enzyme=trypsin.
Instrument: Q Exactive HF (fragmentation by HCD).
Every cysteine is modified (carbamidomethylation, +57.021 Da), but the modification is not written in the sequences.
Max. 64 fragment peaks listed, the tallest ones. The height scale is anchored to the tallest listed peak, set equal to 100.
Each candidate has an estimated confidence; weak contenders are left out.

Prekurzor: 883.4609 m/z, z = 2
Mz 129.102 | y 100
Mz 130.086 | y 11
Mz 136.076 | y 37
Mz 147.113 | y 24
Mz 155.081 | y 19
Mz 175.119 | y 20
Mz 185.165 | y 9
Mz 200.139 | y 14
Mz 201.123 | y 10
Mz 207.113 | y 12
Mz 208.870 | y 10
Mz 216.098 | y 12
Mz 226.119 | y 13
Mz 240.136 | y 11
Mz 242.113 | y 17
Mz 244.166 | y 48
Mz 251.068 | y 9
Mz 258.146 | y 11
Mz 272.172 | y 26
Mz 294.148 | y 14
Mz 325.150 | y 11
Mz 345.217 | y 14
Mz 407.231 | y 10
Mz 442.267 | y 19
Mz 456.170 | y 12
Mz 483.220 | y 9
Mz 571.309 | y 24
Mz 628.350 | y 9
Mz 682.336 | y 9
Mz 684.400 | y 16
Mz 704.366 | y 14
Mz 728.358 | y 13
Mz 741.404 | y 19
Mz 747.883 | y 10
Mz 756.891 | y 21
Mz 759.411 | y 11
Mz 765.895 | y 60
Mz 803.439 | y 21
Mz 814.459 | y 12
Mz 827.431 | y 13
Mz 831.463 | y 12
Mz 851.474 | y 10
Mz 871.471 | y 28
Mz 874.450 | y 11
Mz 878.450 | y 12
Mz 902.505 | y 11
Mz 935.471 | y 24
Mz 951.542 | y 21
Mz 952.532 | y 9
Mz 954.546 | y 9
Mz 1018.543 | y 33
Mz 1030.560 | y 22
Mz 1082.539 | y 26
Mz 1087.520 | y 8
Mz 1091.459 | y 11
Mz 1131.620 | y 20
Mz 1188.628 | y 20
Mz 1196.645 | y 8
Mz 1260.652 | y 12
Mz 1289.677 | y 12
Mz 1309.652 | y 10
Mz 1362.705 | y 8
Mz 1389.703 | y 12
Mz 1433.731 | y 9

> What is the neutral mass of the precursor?
The value is 1764.907 Da, the product of (m/z − 1.00728) and 2.

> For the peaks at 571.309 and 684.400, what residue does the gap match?
The separation is 113.091, consistent with leucine or isoleucine (L/I) at residue mass 113.084.

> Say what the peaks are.
mz,ion
147.113,y1
294.148,y2
407.231,y3
878.450,y7
935.471,y8
1082.539,y9
442.267,b4
571.309,b5
684.400,b6
831.463,b7
129.102,y1-H2O
130.086,y1-NH3
871.471,y8-CH4SO
1018.543,y9-CH4SO
1131.620,y10-CH4SO
1389.703,y12-CH4SO

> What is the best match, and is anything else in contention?
IAKEEIFGPVM(+15.99)QIM(+15.99)K
Posterior probability: 0.99
Alternative assignments: none close

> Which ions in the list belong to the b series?
b4, b5, b6 and b7.